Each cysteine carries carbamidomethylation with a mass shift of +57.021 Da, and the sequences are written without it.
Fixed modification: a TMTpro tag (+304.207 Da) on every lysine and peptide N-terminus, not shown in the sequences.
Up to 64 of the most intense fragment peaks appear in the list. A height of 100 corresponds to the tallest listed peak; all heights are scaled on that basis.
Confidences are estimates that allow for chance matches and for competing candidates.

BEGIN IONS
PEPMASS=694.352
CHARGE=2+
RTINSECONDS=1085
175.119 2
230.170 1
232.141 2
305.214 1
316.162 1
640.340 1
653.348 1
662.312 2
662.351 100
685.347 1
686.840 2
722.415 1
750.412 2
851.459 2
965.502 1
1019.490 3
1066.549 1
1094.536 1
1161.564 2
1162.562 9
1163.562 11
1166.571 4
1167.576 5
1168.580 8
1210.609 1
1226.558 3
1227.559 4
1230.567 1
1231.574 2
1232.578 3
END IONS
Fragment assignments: y1 +R = 175.119, b5 = 750.412, b6 +T = 851.459, b7 +N = 965.502, b8 +T = 1066.549, a5 = 722.415, p-CH4SO++ = 662.351, p-H2O++ = 685.347, whole tag = 305.214
Proposed peptide: PGSGFTNTM[Oxidation]R (prob. 0.90)
Monoisotopic mass: 1386.6886 Da
Matched intensity: 62%
Backbone bonds with an ion: 5 of 9
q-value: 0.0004
Organism: Mus musculus
Stretches of unproven order: P1-F5

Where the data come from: The origin of the sample is Mus musculus. Recorded for this sample: extract: streptavidin-enriched biotinylated proteins; fraction: fraction 9. enzyme=trypsin. Tandem mass spectra were obtained by HCD.